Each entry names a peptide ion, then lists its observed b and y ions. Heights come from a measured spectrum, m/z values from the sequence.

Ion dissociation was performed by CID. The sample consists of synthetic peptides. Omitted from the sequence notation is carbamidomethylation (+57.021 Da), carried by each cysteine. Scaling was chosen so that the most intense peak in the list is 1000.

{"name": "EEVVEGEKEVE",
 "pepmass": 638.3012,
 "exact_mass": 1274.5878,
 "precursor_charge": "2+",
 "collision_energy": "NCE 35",
 "productMz": [247.1288, 259.0925, 317.1581, 345.6689, 358.1609, 410.1902, 450.7191, 457.2293, 459.7244, 504.2664, 509.2586, 515.2404, 564.7746, 573.7798, 586.2719, 643.2933, 690.3304, 772.3359, 819.3730, 900.4309, 918.4415, 1017.5099, 1029.4735, 1128.5419, 1146.5525],
 "y": [167, 74, 56, 37, 222, 56, 56, 204, 241, 259, 111, 370, 741, 333, 278, 37, 1000, 204, 889, 130, 944, 278, 593, 852, 93],
 "ann": ["y2", "b2", "y5^2+", "y6^2+", "b3", "y7^2+", "b8^2+", "b4", "y8^2+", "y4", "y9^2+", "b9^2+", "b10^2+", "y10^2+", "b5", "b6", "y6", "b7", "y7", "b8", "y8", "y9", "b9", "b10", "y10"]}

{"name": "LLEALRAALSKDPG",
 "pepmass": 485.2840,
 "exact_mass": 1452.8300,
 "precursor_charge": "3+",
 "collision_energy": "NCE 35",
 "productMz": [173.0921, 227.1754, 308.6687, 344.1872, 348.7238, 356.2180, 379.7058, 384.2423, 416.2140, 419.7609, 427.2551, 457.7563, 476.3029, 503.2460, 514.2984, 519.8190, 540.3392, 549.8170, 583.8664, 614.3383, 616.3301, 641.3799, 670.8802, 687.3672, 689.9062, 758.4043, 767.4774, 838.5145],
 "y": [30, 190, 30, 10, 40, 40, 20, 50, 30, 140, 40, 130, 170, 120, 70, 20, 40, 150, 20, 1000, 120, 240, 150, 30, 30, 20, 20, 40],
 "ann": ["y2", "b2", "y6^2+", "y7^2+", "b6^2+", "b3", "y8^2+", "b7^2+", "y4", "b8^2+", "b4", "y9^2+", "b9^2+", "y5", "y10^2+", "b10^2+", "b5", "y11^2+", "b11^2+", "y12^2+", "y6", "b12^2+", "y13^2+", "y7", "b13^2+", "y8", "b7", "b8"]}

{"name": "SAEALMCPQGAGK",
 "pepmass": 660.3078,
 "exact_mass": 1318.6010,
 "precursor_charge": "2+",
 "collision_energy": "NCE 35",
 "productMz": [204.1343, 275.1714, 288.1190, 332.1928, 359.1561, 424.6913, 460.2514, 472.2402, 481.2333, 516.7519, 557.3042, 581.2732, 603.2807, 616.7917, 717.3348, 763.3113, 848.3753, 860.3641, 961.4594, 988.4227, 1032.4965, 1045.4441, 1116.4812, 1173.5027],
 "y": [80, 30, 60, 90, 120, 20, 40, 360, 30, 80, 540, 240, 570, 640, 950, 400, 1000, 40, 280, 160, 150, 60, 420, 50],
 "ann": ["y2", "y3", "b3", "y4", "b4", "y8^2+", "y5", "b5", "y9^2+", "y10^2+", "y6", "y11^2+", "b6", "y12^2+", "y7", "b7", "y8", "b8", "y9", "b9", "y10", "b10", "b11", "b12"]}

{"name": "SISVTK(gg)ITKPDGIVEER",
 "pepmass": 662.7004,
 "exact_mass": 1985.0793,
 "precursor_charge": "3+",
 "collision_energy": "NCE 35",
 "productMz": [201.1234, 288.1554, 304.1616, 387.2238, 433.2041, 457.7325, 472.7742, 488.2715, 521.7800, 532.2725, 536.8217, 572.3038, 585.3481, 628.8459, 642.8615, 645.3566, 702.3781, 727.9143, 730.4094, 749.9149, 777.4485, 800.4387, 817.4050, 841.9698, 843.4935, 849.9729, 893.4889, 906.4911, 914.4578, 944.5411, 1072.6361],
 "y": [30, 50, 50, 10, 10, 190, 20, 20, 180, 40, 260, 50, 60, 70, 60, 90, 70, 10, 50, 90, 30, 300, 40, 40, 110, 150, 1000, 10, 680, 240, 50],
 "ann": ["b2", "b3", "y2", "b4", "y3", "y8^2+", "b8^2+", "b5", "y9^2+", "y4", "b9^2+", "y10^2+", "b10^2+", "y11^2+", "b11^2+", "y5", "y6", "b13^2+", "b6", "y12^2+", "b14^2+", "y13^2+", "y7", "b15^2+", "b7", "y14^2+", "y15^2+", "b16^2+", "y8", "b8", "b9"]}

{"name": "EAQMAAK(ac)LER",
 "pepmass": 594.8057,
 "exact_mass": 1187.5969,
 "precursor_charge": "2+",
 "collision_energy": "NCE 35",
 "productMz": [175.1190, 201.0870, 304.1616, 329.1456, 417.2456, 430.7366, 443.2286, 460.1860, 494.7658, 530.2844, 531.2231, 587.3511, 602.2603, 658.3882, 729.4254, 772.3658, 860.4658, 885.4499, 988.5244, 1014.4924],
 "y": [80, 10, 440, 110, 530, 20, 40, 80, 320, 20, 220, 610, 40, 1000, 620, 150, 400, 230, 40, 160],
 "ann": ["y1", "b2", "y2", "b3", "y3", "y7^2+", "b8^2+", "b4", "y8^2+", "y9^2+", "b5", "y4", "b6", "y5", "y6", "b7", "y7", "b8", "y8", "b9"]}

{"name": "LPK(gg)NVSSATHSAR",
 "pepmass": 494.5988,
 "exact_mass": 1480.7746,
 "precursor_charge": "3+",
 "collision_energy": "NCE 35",
 "productMz": [175.1190, 211.1441, 235.6271, 246.1561, 284.1661, 286.1510, 321.6695, 333.1881, 333.7003, 365.1855, 377.2163, 408.7016, 420.7323, 453.2820, 458.2358, 470.2470, 506.7747, 515.2573, 567.3250, 571.2947, 575.3042, 618.8202, 636.3262, 642.3318, 654.3387, 666.3933, 684.8525, 729.3638, 753.4254, 816.3959, 840.4574, 911.4945, 1012.5422],
 "y": [111, 56, 333, 56, 111, 167, 111, 722, 111, 167, 56, 222, 111, 278, 222, 1000, 111, 167, 167, 500, 278, 333, 666, 278, 56, 167, 833, 222, 111, 111, 111, 56, 56],
 "ann": ["y1", "b2", "y4^2+", "y2", "b4^2+", "y5^2+", "y6^2+", "y3", "b5^2+", "y7^2+", "b6^2+", "y8^2+", "b7^2+", "b3", "y9^2+", "y4", "b9^2+", "y10^2+", "b4", "y5", "b10^2+", "b11^2+", "y11^2+", "y6", "b12^2+", "b5", "y12^2+", "y7", "b6", "y8", "b7", "b8", "b9"]}

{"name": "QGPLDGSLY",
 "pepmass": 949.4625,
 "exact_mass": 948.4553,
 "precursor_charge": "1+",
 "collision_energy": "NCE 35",
 "productMz": [295.1652, 396.2242, 439.2187, 511.2511, 554.2457, 568.2725, 655.3046, 764.3825, 768.3887, 821.4039],
 "y": [30, 50, 30, 160, 80, 40, 220, 360, 1000, 40],
 "ann": ["y2", "b4", "y4", "b5", "y5", "b6", "b7", "y7", "b8", "y8"]}

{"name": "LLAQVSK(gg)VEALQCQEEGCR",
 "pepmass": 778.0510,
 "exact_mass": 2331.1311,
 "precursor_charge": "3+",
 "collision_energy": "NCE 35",
 "productMz": [227.1754, 261.1105, 298.2125, 335.1496, 392.1711, 426.2711, 469.6764, 521.2137, 525.3395, 533.7057, 541.8138, 577.3324, 590.2477, 612.3715, 625.7662, 633.8745, 650.2562, 690.2875, 697.9037, 739.8218, 841.9484, 854.5094, 860.8907, 904.4067, 906.4697, 938.3455, 953.5778, 970.9910, 999.5016, 1017.9702, 1053.4888, 1066.4041, 1079.5170, 1082.6205, 1110.0308, 1153.6576, 1179.4882, 1250.5253, 1266.7416, 1394.8002],
 "y": [30, 10, 30, 30, 140, 70, 60, 160, 190, 100, 30, 40, 140, 70, 80, 80, 150, 140, 180, 230, 80, 80, 230, 1000, 90, 280, 660, 70, 60, 110, 840, 170, 60, 60, 50, 60, 20, 20, 50, 20],
 "ann": ["b2", "y4^2+", "b3", "y2", "y3", "b4", "y7^2+", "y4", "b5", "y8^2+", "b9^2+", "b10^2+", "y9^2+", "b6", "y10^2+", "b11^2+", "y5", "y11^2+", "b12^2+", "y12^2+", "b14^2+", "b7", "y13^2+", "y14^2+", "b15^2+", "y7", "b8", "b16^2+", "b17^2+", "y16^2+", "y17^2+", "y8", "b18^2+", "b9", "y18^2+", "b10", "y9", "y10", "b11", "b12"]}

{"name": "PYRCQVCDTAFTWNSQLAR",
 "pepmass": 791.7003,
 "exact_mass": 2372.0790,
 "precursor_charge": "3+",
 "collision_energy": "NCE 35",
 "productMz": [246.1561, 261.1234, 287.6690, 289.1312, 344.6905, 353.1605, 359.2401, 402.6947, 417.2245, 437.7301, 482.7100, 487.2987, 488.2540, 540.2235, 561.7881, 574.3307, 577.2551, 590.7473, 597.3067, 626.2659, 647.8306, 688.3737, 699.8001, 705.3137, 750.3239, 785.3594, 804.3821, 834.8936, 843.3636, 874.4530, 898.9229, 900.3851, 943.9011, 964.4128, 975.5007, 978.9382, 1007.9304, 1056.9888, 1064.4724, 1079.4397, 1099.9910, 1122.5691, 1138.5204, 1180.4874, 1193.6062, 1251.5245, 1294.6538, 1398.5929, 1409.6808, 1499.6406],
 "y": [90, 50, 20, 30, 20, 50, 140, 80, 190, 50, 90, 200, 200, 450, 170, 490, 140, 230, 80, 1000, 40, 1000, 500, 150, 810, 10, 200, 320, 590, 990, 60, 470, 190, 80, 1000, 50, 250, 160, 320, 170, 340, 880, 70, 180, 190, 300, 150, 120, 50, 70],
 "ann": ["y2", "b2", "y5^2+", "b4^2+", "y6^2+", "b5^2+", "y3", "b6^2+", "b3", "y7^2+", "b7^2+", "y4", "y8^2+", "b8^2+", "y9^2+", "y5", "b4", "b9^2+", "y10^2+", "b10^2+", "y11^2+", "y6", "b11^2+", "b5", "b12^2+", "y13^2+", "b6", "y14^2+", "b13^2+", "y7", "y15^2+", "b14^2+", "b15^2+", "b7", "y8", "y16^2+", "b16^2+", "y17^2+", "b17^2+", "b8", "b18^2+", "y9", "y18^2+", "b9", "y10", "b10", "y11", "b11", "y12", "b12"]}